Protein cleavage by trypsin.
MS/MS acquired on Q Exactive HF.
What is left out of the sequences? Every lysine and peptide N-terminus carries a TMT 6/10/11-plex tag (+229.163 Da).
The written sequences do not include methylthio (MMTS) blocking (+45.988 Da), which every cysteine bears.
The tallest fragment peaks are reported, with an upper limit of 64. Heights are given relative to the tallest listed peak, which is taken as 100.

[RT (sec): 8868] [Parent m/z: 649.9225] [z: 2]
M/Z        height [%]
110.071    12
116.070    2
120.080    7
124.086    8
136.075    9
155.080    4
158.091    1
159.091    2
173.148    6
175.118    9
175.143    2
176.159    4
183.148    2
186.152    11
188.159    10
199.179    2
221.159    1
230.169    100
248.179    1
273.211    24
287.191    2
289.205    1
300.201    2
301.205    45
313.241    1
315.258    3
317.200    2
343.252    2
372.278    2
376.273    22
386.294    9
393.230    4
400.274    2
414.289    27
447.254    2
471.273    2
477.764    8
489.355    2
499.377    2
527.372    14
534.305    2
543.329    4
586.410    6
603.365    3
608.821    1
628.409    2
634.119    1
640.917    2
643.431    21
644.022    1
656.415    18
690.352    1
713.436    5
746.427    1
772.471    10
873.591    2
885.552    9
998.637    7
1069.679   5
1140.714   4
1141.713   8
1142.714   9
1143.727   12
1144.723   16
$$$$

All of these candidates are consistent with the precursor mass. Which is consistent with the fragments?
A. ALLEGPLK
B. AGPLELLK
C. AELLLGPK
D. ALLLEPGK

A

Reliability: 0.99
Fragment matches: y1 = 376.27, y2 = 489.36, y3 = 586.41, y4 = 643.43, y5 = 772.47, y6 = 885.55, y7 = 998.64, b1 = 301.21, b2 = 414.29, b3 = 527.37, b4 = 656.42, b5 = 713.44, a1 = 273.21, a2 = 386.29, a3 = 499.38, precursor-H2O(2+) = 640.92, internal GP = 155.08, whole tag = 230.17